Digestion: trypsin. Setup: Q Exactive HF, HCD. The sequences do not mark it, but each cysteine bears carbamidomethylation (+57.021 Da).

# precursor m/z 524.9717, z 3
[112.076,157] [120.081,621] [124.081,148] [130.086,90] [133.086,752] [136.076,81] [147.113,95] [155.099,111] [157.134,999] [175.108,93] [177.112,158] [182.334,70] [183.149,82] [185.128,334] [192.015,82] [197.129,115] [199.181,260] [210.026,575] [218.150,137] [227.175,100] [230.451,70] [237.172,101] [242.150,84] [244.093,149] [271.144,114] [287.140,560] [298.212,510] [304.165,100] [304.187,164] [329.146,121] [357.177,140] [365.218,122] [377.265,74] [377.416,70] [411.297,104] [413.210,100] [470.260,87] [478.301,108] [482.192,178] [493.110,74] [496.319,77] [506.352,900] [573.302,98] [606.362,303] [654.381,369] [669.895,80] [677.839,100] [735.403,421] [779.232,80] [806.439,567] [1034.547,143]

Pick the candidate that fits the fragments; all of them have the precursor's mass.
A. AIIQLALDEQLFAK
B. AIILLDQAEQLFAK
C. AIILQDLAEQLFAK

Choose C, AIILQDLAEQLFAK. Number of matched b and y ions: 9 for A, 10 for B and 12 for C.

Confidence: near certain
Assignments: immonium F at 120.081; y1-NH3 at 130.086; y1 at 147.113; a2 at 157.134; b2 at 185.128; internal II-CO at 199.181; y2 at 218.150; internal II at 227.175; internal LQ at 242.150; internal QD at 244.093; b3 at 298.212; internal AEQ at 329.146; internal LQD at 357.177; y3 at 365.218; b4 at 411.297; internal ILQD at 470.260; y4 at 478.301; y5 at 606.362; b6 at 654.381; y6 at 735.403; y7 at 806.439; y9 at 1034.547